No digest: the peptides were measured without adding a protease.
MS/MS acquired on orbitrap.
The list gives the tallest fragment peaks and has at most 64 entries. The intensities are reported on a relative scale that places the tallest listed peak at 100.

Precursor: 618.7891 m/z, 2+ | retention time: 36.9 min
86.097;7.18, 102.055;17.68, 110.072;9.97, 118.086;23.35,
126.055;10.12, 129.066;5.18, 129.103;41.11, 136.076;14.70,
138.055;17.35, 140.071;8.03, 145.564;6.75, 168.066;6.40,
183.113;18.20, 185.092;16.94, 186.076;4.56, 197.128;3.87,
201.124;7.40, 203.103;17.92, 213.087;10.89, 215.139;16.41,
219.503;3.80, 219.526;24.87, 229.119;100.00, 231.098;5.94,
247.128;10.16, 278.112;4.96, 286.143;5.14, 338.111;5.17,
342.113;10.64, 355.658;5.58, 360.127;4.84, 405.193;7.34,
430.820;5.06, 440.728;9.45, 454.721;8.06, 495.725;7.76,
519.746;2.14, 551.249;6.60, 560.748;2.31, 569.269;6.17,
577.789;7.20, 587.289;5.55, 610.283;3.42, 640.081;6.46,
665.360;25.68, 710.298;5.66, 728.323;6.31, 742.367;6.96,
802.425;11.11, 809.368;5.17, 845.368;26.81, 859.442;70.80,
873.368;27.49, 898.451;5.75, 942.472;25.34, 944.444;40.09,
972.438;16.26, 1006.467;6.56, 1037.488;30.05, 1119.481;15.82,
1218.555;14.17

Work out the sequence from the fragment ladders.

The 2+ precursor at m/z 618.7891 corresponds to a neutral mass of 1235.564 Da.

We read the y series from the C-terminus, starting from water plus a proton (19.018):
y1 118.086: +99.068 = V
y2 247.128: +129.042 = E
y? 665.360: +418.232 = residues not identified by this step
y? 802.425: +137.065 = H
y? 859.442: +57.017 = G
y? 1006.467: +147.025 = M(+15.99)
The gap from the last y ion to the whole peptide (MH+) is 230.10, which corresponds to maybe E + T, or M + V; order not shown

b series, reading in from the N-terminus, initial value a proton (1.007):
b2 231.098: +230.091 = maybe E + T, or M + V; order not shown
b? 728.323: +497.225 = residues not identified by this step
b? 1119.481: +391.158 = residues not identified by this step
Spacing between the final b ion and MH+ minus water: 99.08 = V

Joining the ladders at b 728.323 and y 665.360: 156.10 = R
Joining the ladders at b 728.323 and y 247.128: 262.13 = maybe V + Y; order not shown

Result: (230.091 Da)M(+15.99)GHR(262.13 Da)EV, incomplete where a mass is shown.

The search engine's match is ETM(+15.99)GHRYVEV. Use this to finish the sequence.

230.091: ET, 230.090 by calculation
262.13: YV, 262.132 by calculation
Peptide mass: 1235.560 Da (calculated).

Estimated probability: 0.99
Peak assignments:
y2-H2O: 229.119
y7: 859.442
b7-H2O: 873.368
y5: 665.360
y8-CH4SO: 942.472
y1: 118.086
a2: 203.103
a1: 102.055
b8-H2O: 972.438
b9: 1119.481
imm. Y: 136.076
y6: 802.425
b2-H2O: 213.087
y2: 247.128
imm. H: 110.072
b8 2+: 495.725
b9-H2O 2+: 551.249
y8: 1006.467
b6: 728.323
b2: 231.098
b6-H2O: 710.298
b6-H2O 2+: 355.658
b3-H2O: 360.127
parent-NH3 2+: 610.283